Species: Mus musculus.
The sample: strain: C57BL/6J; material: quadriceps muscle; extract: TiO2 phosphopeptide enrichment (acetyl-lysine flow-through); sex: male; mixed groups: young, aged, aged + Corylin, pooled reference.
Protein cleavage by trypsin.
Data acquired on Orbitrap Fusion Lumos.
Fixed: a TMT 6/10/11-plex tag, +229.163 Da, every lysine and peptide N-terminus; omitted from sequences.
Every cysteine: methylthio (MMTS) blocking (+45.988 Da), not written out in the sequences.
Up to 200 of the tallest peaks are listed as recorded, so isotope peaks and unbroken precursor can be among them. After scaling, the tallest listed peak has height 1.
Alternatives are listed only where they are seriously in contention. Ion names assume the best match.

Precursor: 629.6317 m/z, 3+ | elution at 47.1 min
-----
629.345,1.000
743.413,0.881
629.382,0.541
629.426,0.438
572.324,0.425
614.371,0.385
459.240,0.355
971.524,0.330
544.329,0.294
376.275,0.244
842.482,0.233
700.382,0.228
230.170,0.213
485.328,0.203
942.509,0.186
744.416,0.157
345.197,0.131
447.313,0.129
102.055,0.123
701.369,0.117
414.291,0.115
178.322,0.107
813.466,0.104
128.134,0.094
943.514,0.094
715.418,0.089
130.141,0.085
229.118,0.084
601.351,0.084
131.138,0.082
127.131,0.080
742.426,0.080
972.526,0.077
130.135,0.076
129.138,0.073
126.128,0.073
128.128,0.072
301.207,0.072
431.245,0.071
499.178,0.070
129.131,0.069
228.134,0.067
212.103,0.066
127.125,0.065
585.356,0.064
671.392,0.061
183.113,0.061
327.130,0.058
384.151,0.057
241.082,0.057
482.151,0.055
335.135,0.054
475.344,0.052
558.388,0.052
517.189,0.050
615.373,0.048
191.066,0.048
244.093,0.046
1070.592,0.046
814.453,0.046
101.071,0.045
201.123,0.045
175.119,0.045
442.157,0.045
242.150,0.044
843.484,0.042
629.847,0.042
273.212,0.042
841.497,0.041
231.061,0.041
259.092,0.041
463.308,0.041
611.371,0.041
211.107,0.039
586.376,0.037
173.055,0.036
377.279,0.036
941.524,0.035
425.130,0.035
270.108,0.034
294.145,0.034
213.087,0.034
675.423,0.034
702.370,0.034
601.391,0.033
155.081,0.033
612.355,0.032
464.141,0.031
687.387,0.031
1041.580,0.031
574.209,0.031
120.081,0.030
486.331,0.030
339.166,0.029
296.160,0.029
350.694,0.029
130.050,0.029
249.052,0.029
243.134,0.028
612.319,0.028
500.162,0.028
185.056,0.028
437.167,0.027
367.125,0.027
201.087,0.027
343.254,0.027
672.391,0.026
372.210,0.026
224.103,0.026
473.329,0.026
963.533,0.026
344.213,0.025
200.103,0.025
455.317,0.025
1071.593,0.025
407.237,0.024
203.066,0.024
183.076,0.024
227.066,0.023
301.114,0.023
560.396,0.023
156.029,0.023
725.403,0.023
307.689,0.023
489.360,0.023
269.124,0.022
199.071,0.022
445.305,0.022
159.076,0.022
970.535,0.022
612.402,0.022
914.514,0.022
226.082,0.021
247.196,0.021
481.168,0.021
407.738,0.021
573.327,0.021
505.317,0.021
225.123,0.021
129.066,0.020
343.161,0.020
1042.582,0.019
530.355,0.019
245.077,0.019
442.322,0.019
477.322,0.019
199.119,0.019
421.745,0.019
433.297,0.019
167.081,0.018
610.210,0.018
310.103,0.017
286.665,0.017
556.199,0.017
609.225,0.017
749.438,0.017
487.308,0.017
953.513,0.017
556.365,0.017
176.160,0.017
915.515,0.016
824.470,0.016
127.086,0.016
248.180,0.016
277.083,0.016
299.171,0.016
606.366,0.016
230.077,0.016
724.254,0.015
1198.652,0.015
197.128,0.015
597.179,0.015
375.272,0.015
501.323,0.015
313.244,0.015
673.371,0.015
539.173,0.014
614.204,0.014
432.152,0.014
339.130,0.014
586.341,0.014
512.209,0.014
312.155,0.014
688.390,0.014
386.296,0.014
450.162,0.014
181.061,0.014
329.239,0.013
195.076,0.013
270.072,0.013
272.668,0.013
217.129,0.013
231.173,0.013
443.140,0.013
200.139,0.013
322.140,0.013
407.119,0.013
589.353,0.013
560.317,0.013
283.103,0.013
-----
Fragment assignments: 191.066 [y(2)] | 517.189 [y(5)] | 574.209 [y(6)] | 301.207 [b(1)] | 414.291 [b(2)] | 485.328 [b(3)] | 614.371 [b(4)] | 743.413 [b(5)] | 842.482 [b(6)] | 971.524 [b(7)] | 1070.592 [b(8)] | 1198.652 [b(9)] | 173.055 [y(2)-H2O] | 499.178 [y(5)-H2O] | 500.162 [y(5)-NH3] | 556.199 [y(6)-H2O] | 725.403 [b(5)-H2O] | 824.470 [b(6)-H2O] | 953.513 [b(7)-H2O] | 273.212 [a(1)] | 386.296 [a(2)] | 586.376 [a(4)] | 715.418 [a(5)] | 269.124 [internal GPN] | 270.108 [internal DGP] | 301.114 [internal QDG] | 327.130 [internal PND] | 343.161 [internal VQD] | 384.151 [internal DGPN] | 442.157 [internal PNDD] | 101.071 [imm. Q] | 102.055 [imm. E] | 230.170 [cleaved tag] | 126.128 [reporter] | 127.125 [reporter] | 127.131 [reporter] | 128.128 [reporter] | 128.134 [reporter] | 129.131 [reporter] | 129.138 [reporter] | 130.135 [reporter] | 130.141 [reporter] | 131.138 [reporter] | 231.173 [cleaved tag M+1] | 486.331 [b(3) M+1] | 615.373 [b(4) M+1] | 744.416 [b(5) M+1] | 843.484 [b(6) M+1] | 972.526 [b(7) M+1] | 1071.593 [b(8) M+1]
Peptide matches:
1. ALAEEVEVQDGPNDDG: near certain
Calculated monoisotopic mass: 1885.8744 Da
Matched intensity: 36%
Bond coverage: 12 of 15
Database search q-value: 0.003
Source protein: Cytochrome c1, heme protein, mitochondrial (Cyc1, Q9D0M3)
Protein positions: 147-162
Termini: one end was not made by the enzyme